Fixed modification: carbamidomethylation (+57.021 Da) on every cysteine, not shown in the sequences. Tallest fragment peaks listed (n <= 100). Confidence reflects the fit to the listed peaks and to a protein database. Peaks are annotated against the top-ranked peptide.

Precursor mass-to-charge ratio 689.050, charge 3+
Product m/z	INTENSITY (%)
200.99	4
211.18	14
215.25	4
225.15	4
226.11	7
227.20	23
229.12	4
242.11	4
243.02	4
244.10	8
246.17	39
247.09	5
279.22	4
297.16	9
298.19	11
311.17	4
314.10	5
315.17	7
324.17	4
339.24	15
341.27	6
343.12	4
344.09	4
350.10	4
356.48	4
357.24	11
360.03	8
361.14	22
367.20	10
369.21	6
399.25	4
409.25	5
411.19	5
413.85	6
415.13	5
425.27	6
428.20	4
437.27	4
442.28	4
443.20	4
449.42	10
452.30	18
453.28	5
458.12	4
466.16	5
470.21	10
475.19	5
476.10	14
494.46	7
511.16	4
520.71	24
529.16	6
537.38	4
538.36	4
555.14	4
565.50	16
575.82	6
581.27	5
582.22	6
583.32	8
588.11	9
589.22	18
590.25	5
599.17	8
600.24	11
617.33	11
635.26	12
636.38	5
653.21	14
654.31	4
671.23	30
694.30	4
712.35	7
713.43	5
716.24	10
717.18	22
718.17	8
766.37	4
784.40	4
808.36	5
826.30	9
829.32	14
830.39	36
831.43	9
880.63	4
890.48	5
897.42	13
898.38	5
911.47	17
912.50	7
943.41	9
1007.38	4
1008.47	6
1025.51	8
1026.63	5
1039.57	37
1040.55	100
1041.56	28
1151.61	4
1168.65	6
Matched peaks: y2 +AR = 246.17 | y4 +DN = 475.19 | y6 +QI = 716.24 | y7 +L = 829.32 | y9 +PI = 1039.57 | y9 2+ = 520.71 | b2 +II = 227.20 | b3 +A = 298.19 | b4 +A = 369.21 | b5 +T = 470.21 | b6 +I = 583.32 | b7 +E = 712.35 | b9 +NA = 897.42 | b9 2+ = 449.42 | b10 +Q = 1025.51 | y3-NH3 = 343.12 | b5-H2O = 452.30 | b5-H2O 13C = 453.28 | b9 13C = 898.38 | b10 13C = 1026.63
Peptide call: IIAATIENAQPILQIDNAR as its M+1 isotope
Confidence in the match: highly likely, 90%
Modifications: none; Monoisotopic mass: 2063.1375 Da; Intensity explained: 27%; Bond coverage: 12 of 18; Order taken from the database: N8-A9, P11-I12, Q14-I15, D16-N17, A18-R19

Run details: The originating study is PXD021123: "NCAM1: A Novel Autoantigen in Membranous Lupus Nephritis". Species: Homo sapiens. Digestion enzyme: trypsin. Tandem mass spectra were obtained on Orbitrap Fusion Lumos. Fragments were measured at unit resolution, so match them within 0.5 m/z.